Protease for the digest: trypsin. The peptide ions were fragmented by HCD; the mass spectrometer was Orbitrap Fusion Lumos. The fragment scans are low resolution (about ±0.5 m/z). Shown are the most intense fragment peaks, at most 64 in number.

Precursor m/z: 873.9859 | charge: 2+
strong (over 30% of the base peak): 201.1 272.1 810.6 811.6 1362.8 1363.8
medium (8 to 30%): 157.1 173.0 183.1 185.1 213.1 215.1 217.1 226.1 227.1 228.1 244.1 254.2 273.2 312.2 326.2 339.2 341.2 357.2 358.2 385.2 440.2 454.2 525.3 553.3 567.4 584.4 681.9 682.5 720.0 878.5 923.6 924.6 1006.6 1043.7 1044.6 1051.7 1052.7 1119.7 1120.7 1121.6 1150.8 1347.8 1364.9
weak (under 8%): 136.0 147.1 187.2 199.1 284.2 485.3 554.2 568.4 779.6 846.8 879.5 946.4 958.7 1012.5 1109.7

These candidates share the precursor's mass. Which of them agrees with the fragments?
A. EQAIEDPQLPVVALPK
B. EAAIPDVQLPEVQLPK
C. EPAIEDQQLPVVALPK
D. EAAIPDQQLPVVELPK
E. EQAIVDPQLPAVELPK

B, namely EAAIPDVQLPEVQLPK.

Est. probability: 99%
Annotated peaks: 272.1 -> b3, 1362.8 -> y12, 1363.8 -> y12 isotope, 810.6 -> y7, 201.1 -> b2, 811.6 -> y7 isotope, 357.2 -> y3 or a4, 244.1 -> y2 or a3, 254.2 -> b3-H2O, 226.1 -> y2-H2O, 567.4 -> y5-NH3, 1150.8 -> y10, 1051.7 -> y9, 681.9 -> y12++, 173.0 -> a2, 454.2 -> a5, 923.6 -> y8, 385.2 -> b4, 339.2 -> y3-H2O, 183.1 -> b2-H2O, 1006.6 -> a10, 584.4 -> y5, 147.1 -> y1, 485.3 -> y4, 568.4 -> y5-NH3 isotope